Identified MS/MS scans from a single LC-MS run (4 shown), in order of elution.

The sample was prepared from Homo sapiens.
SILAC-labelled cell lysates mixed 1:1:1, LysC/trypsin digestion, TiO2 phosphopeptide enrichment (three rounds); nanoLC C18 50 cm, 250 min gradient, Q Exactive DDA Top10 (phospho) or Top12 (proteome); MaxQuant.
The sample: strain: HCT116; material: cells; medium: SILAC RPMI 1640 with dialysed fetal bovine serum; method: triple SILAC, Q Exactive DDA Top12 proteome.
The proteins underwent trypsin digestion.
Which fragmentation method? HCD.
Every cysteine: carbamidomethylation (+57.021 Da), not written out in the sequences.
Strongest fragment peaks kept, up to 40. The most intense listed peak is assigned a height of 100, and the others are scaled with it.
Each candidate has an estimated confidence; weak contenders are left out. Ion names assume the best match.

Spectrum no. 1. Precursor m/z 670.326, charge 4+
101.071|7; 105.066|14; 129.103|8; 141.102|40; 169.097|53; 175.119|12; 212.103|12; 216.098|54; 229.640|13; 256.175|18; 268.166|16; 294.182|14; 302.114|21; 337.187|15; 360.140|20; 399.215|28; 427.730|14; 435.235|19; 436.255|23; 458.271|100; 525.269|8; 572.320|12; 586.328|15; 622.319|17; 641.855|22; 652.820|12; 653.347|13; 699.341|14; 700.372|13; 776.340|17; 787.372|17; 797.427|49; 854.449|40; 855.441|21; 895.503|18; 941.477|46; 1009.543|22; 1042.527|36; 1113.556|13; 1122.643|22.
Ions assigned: {"175.12": "y1 +R", "458.27": "y4 +PSV", "229.64": "y4 2+", "586.33": "y5 +Q", "700.37": "y6 +N", "797.43": "y7 +P", "399.22": "y7 2+", "854.45": "y8 +G", "427.73": "y8 2+", "941.48": "y9 +S", "1042.53": "y10 +T", "1113.56": "y11 +A", "169.10": "b2 +PA", "337.19": "b4 +PA", "436.26": "b5 +V", "622.32": "b7 +GE", "256.18": "y2-H2O", "141.10": "a2", "212.10": "internal PN", "268.17": "internal PAV", "525.27": "internal PAVGEA", "101.07": "Imm-Q"}
Proposed peptide: PAPAVGEAEDKENQQATSGPNQPSVR via the M+1 peak (highly likely)
Molecular formula: C110H177N35O43 | Intensity explained: 63% | Bond coverage: 13 of 25 | Protein: Y-box-binding protein 3 (YBX3, P16989) | Species: Homo sapiens | Stretches of unproven order: P1-A2, P3-A4, G6-E7, A8-Q15, P23-V25

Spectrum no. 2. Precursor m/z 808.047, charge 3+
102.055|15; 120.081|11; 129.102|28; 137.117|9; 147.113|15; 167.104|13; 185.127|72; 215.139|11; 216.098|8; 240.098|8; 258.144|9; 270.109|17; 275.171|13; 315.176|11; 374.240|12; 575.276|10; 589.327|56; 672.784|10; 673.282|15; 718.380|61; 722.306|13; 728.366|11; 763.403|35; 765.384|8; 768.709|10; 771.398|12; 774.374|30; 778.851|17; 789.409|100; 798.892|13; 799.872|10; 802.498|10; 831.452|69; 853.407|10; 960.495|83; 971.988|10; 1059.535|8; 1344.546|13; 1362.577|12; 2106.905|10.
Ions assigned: {"147.11": "y1 +K", "275.17": "y2 +Q", "374.24": "y3 +V", "589.33": "y5 +SQ", "718.38": "y6 +E", "831.45": "y7 +L", "960.50": "y8 +E", "1362.58": "b13", "129.10": "y1-H2O", "258.14": "y2-NH3", "270.11": "b3-H2O", "1344.55": "b13-H2O", "672.78": "b13-H2O 2+", "673.28": "b13-NH3 2+", "722.31": "b14-H2O 2+", "216.10": "internal SQ", "102.06": "Imm-E"}
Proposed peptide: ASEQETAKEEDGSVELESQVQK via the M+1 peak (highly likely)
Molecular formula: C98H161N27O44 | Intensity explained: 51% | Bond coverage: 8 of 21 | Protein: Protein ARK2N (ARK2N, Q96B23) | Species: Homo sapiens | Stretches of unproven order: A1-S13, S18-Q19

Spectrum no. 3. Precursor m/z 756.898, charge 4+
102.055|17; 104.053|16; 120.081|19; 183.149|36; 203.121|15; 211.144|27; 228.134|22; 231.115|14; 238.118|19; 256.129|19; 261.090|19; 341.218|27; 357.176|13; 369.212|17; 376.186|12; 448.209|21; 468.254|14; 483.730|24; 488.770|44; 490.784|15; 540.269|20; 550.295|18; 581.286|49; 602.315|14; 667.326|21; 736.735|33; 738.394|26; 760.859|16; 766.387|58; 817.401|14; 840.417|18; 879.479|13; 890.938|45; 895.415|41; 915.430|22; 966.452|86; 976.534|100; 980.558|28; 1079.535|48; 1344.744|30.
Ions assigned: {"667.33": "y5", "879.48": "y7 +IV", "976.53": "y8 +P", "488.77": "y8 2+", "1344.74": "y12", "550.30": "b5", "895.42": "b8 +SEE", "448.21": "b8 2+", "966.45": "b9 +A", "483.73": "b9 2+", "1079.54": "b10 +I", "540.27": "b10 2+", "840.42": "b15 2+", "183.15": "internal LP-CO", "211.14": "internal LP", "228.13": "internal LN", "238.12": "internal PTG-H2O", "256.13": "internal PTG", "261.09": "internal ME", "341.22": "internal LNL", "357.18": "internal ELN", "369.21": "internal LPTG", "602.32": "internal PIVYE", "102.06": "Imm-E", "104.05": "Imm-M"}
Proposed peptide: HLEGLSEEAIMELNLPTGIPIVYELDK via the M+1 peak (highly likely)
Molecular formula: C136H219N31O44S | Intensity explained: 66% | Bond coverage: 8 of 26 | Protein: Phosphoglycerate mutase 1 (PGAM1, P18669) | Species: Homo sapiens | Stretches of unproven order: H1-L5, S6-E8, M11-L15, P16-I19, I21-V22, Y23-K27

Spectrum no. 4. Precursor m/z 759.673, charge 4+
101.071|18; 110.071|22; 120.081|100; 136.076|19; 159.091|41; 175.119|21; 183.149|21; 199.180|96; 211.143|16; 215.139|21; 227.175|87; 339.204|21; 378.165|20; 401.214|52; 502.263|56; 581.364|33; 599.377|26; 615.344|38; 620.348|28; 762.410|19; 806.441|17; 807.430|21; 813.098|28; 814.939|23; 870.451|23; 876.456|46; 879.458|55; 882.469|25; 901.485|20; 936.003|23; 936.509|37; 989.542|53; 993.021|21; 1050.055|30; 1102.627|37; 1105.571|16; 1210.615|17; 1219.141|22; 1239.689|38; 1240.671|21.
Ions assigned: {"175.12": "y1 +R", "401.21": "y3 +PE", "502.26": "y4 +T", "615.34": "y5 +L", "762.41": "y6 +F", "876.46": "y7 +N", "989.54": "y8 +L", "1102.63": "y9 +L", "1239.69": "y10 +H", "620.35": "y10 2+", "814.94": "y13 2+ +ELF", "879.46": "y14 2+ +E", "936.00": "y15 2+ +L", "993.02": "y16 2+ +N", "1050.06": "y17 2+ +N", "1219.14": "y20 2+ +PLQ", "813.10": "y20 3+", "227.18": "b2 +LL", "599.38": "b6", "806.44": "y13-NH3 2+", "870.45": "y14-H2O 2+", "1105.57": "y18-NH3 2+", "1210.62": "y20-NH3 2+", "581.36": "b6-H2O", "199.18": "a2", "183.15": "internal PL-CO", "211.14": "internal PL", "215.14": "internal LT", "339.20": "internal PLQ", "101.07": "Imm-Q", "110.07": "Imm-H", "120.08": "Imm-F", "936.51": "y15 2+ isotope"}
Proposed peptide: LLLTGTPLQNNLEELFHLLNFLTPER (almost certain)
Molecular formula: C140H223N35O40 | Intensity explained: 87% | Bond coverage: 16 of 25 | Stretches of unproven order: L3-T6, P7-Q9, E14-F16, P24-E25